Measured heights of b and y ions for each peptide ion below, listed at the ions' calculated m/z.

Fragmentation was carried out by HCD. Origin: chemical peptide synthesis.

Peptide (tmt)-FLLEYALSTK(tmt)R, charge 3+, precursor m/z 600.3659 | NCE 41
175.119 40 y1
266.692 4 y2 2+
317.216 2 y3 2+
360.732 5 y4 2+
377.239 50 b1
417.274 5 y5 2+
452.793 5 y6 2+
490.323 53 b2
532.377 4 y2
534.324 30 y7 2+
598.845 8 y8 2+
603.407 43 b3
633.424 5 y3
655.388 15 y9 2+
711.930 22 y10 2+
720.457 17 y4
732.449 100 b4
812.989 14 b10 2+
833.541 14 y5
895.513 36 b5
904.578 19 y6
966.550 26 b6
1067.641 19 y7
1079.634 6 b7
1166.666 2 b8
1196.684 18 y8
1267.714 5 b9
1309.768 12 y9
1422.852 3 y10

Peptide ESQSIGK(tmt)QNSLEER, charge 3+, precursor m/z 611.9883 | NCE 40
175.119 61 y1
217.082 5 b2
304.162 43 y2
345.140 4 b3
433.204 10 y3
546.288 13 y4
616.843 9 y8 2+
633.320 19 y5
645.354 100 y9 2+
701.380 3 b11 2+
701.896 30 y10 2+
745.412 53 y11 2+
747.363 19 y6
809.442 4 y12 2+
875.422 16 y7

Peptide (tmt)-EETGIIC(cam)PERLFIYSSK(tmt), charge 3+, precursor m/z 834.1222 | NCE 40
359.213 50 b1
376.276 46 y1
463.308 32 y2
488.255 46 b2
550.340 50 y3
589.303 21 b3
621.874 18 y8 2+
646.325 75 b4
686.395 1 y9 2+
707.864 17 b10 2+
713.403 70 y4
734.922 11 y10 2+
759.409 100 b5
764.406 5 b11 2+
814.937 7 y11 2+
826.487 33 y5
837.940 11 b12 2+
871.479 12 y12 2+
872.493 70 b6
894.482 8 b13 2+
928.021 3 y13 2+
956.532 10 y14 2+
973.556 27 y6
976.013 4 b14 2+
1007.056 13 y15 2+
1019.529 4 b15 2+
1032.523 47 b7
1063.046 7 b16 2+
1071.577 12 y16 2+
1086.640 20 y7
1242.741 2 y8
1258.619 8 b9
1468.836 5 y10
1628.867 3 y11
1741.951 2 y12

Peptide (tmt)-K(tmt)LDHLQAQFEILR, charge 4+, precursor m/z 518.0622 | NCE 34
175.119 9 y1
288.203 5 y2
318.204 9 b4 3+
339.203 2 y5 2+
355.899 6 b5 3+
398.585 47 b6 3+
401.287 12 y3
408.273 54 b3 2+
422.264 18 b7 3+
464.950 12 b8 3+
476.803 100 b4 2+
513.973 2 b9 3+
530.330 19 y4
533.345 47 b5 2+
556.987 1 b10 3+
597.374 19 b6 2+
632.377 3 b12 3+
632.893 13 b7 2+
677.398 30 y5
696.922 8 b8 2+
805.457 12 y6
834.977 2 b10 2+
876.494 18 y7
1004.552 3 y8